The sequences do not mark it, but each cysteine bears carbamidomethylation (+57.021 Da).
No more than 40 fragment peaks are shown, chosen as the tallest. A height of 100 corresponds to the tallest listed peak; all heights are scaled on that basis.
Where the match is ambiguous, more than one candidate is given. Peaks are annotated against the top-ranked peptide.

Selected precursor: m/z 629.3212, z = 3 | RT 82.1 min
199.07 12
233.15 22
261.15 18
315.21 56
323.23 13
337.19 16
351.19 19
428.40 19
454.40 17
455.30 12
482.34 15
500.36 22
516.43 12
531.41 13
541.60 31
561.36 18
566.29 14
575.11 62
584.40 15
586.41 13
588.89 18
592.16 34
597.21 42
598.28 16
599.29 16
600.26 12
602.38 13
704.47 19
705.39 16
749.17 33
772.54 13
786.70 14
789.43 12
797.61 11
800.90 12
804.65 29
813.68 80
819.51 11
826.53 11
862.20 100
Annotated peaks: no ion series assigned
Sequence: unidentified
Precursor neutral mass: 1884.942 Da

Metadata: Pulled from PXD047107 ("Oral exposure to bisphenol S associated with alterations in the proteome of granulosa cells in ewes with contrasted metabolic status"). The sample is from Ovis aries. The study examines how chronic oral bisphenol S exposure (0 or 50 µg/kg/day) affects the granulosa cell proteome of ewes on restricted or well-fed diets, in a 2x2 design with 4 pooled biological replicates per group. Recorded for this sample: strain: Ile-de-France; material: granulosa cells from preovulatory follicles; fraction: gel band 3. enzyme=trypsin. MS/MS acquired on LTQ Orbitrap Velos. The fragment scans are low resolution (about ±0.5 m/z).